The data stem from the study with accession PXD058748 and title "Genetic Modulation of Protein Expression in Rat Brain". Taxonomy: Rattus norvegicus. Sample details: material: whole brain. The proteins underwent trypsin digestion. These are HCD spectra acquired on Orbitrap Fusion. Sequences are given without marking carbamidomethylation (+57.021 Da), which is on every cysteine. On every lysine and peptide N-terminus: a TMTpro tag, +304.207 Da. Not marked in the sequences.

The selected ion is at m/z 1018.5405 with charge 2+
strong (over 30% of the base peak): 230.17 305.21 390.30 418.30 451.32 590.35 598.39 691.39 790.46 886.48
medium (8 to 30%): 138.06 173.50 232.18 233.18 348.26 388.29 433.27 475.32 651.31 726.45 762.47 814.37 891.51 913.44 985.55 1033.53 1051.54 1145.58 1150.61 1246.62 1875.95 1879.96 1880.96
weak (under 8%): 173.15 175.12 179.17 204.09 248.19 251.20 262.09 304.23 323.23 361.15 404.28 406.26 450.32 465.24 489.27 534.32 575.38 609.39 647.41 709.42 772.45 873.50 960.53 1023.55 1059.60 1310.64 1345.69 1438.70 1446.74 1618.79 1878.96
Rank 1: IGDTVTCVCQFK (prob. 99%)
Modified residues: only the fixed ones; Chemical formula: C76[13C]14H148N18[15N]4O26S2; Mass error: -3.1 ppm; Share of listed intensity explained: 65%; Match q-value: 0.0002; Neutral mass: 2035.066 Da; Order not fixed by the main ion series: none
Peak identities:
| m/z | ion |
|---|---|
| 451.32 | y(1) |
| 305.21 | cleaved tag |
| 418.30 | b(1) |
| 590.35 | b(3) |
| 390.30 | a(1) |
| 886.48 | y(4) |
| 598.39 | y(2) |
| 790.46 | b(5) |
| 691.39 | b(4) |
| 1051.54 | b(7) |
| 1246.62 | y(7) |
| 726.45 | y(3) |
| 891.51 | b(6) |
| 1145.58 | y(6) |
| 985.55 | y(5) |
| 475.32 | b(2) |
| 1150.61 | b(8) |
| 762.47 | a(5) |
| 1033.53 | b(7)-H2O |
| 1310.64 | b(9) |
| 1438.70 | b(10) |
| 1446.74 | y(9) |
| 1345.69 | y(8) |
| 709.42 | y(3)-NH3 |
| 873.50 | b(6)-H2O |
| 772.45 | b(5)-H2O |
| 1618.79 | y(11) |
| 1023.55 | a(7) |
| 361.15 | VTC internal |
| 262.09 | TC internal |